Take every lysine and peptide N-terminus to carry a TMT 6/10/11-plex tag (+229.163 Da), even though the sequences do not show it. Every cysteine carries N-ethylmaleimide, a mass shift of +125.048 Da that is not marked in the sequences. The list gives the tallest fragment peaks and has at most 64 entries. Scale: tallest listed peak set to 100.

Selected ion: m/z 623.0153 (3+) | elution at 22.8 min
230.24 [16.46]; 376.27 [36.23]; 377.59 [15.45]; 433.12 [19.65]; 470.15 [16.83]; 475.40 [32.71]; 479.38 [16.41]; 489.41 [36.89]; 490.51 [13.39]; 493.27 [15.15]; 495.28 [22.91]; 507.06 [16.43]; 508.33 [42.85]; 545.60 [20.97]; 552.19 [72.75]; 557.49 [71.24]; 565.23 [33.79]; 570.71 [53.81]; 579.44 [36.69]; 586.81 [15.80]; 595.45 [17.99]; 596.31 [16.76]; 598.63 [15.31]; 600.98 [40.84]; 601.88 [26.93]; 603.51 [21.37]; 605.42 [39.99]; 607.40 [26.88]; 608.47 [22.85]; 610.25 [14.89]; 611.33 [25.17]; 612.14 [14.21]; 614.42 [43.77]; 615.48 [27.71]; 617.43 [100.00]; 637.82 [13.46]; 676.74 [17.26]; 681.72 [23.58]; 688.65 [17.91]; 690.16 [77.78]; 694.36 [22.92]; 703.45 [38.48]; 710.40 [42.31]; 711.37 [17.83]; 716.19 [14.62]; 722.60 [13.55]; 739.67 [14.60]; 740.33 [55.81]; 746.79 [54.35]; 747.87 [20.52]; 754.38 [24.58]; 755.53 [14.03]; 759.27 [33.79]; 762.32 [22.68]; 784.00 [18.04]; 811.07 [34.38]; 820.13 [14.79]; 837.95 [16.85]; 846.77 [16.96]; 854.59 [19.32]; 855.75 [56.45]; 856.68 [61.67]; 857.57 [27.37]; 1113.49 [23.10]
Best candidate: DLHDQFQHQLK - confident, 99%
Modified residues: only the fixed ones | Formula: C78[13C]8H133N21[15N]2O23 | Calculated mass: 1866.0154 Da | Source protein: Vacuolar protein sorting-associated protein 11 homolog (Vps11, Q91W86) | Species: Mus musculus | Observed mass: 1866.024 Da | Order not fixed by the main ion series: L2-H3, Q5-F6
Labelled peaks: 617.43 is y3, 690.16 is b9^2, 557.49 is b7^2, 746.79 is b10^2, 508.33 is y10^3, 710.40 is b4, 489.41 is y2, 579.44 is y7^2, 376.27 is y1, 754.38 is y4, 1113.49 is b7, 762.32 is y10^2, 595.45 is b3, 711.37 is b4 iso1, 493.27 is b6^2, 755.53 is y4 iso1, 490.51 is y2 iso1

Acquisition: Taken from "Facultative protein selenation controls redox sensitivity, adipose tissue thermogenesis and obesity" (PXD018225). In terms of species, the sample is from Mus musculus. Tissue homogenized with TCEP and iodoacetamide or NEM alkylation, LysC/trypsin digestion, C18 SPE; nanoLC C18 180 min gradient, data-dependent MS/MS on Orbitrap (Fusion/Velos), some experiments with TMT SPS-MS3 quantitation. Digestion protease: trypsin. Tandem mass spectra were obtained on LTQ Orbitrap Velos by means of CID fragmentation. Fragment tolerance: 0.5 m/z.